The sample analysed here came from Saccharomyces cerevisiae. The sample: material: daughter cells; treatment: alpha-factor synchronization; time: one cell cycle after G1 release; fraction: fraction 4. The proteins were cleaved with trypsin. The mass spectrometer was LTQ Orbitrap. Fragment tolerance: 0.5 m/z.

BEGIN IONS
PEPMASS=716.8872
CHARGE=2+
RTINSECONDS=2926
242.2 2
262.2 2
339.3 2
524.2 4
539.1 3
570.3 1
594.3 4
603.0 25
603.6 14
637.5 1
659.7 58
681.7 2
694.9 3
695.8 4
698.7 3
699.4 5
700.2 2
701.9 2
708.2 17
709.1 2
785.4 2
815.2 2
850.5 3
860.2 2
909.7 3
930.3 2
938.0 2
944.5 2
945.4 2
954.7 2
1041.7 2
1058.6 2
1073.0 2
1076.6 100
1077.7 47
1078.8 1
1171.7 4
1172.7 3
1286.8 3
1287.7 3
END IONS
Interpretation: DLKPENVLYVDK [99%]
Modified residues: none
Calculated monoisotopic mass: 1431.7609 Da
Precursor error: -0.8 ppm
Matched intensity: 81%
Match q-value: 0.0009
Protein match: Calcium/calmodulin-dependent protein kinase II (CMK2, P22517)
Location: 171-182
Taxon: Saccharomyces cerevisiae
Observed mass: 1431.760 Da
Explained peaks:
- y2, 262.2
- b3-18, 339.3
- y4, 524.2
- y9^2+, 539.1
- y10^2+, 603.0
- y11^2+, 659.7
- parent-18^2+, 708.2
- y7, 850.5
- b8, 909.7
- y9-18, 1058.6
- y9, 1076.6
- y9 isotope, 1077.7
- b10, 1171.7
- b10 isotope, 1172.7
- b11, 1286.8
- b11 isotope, 1287.7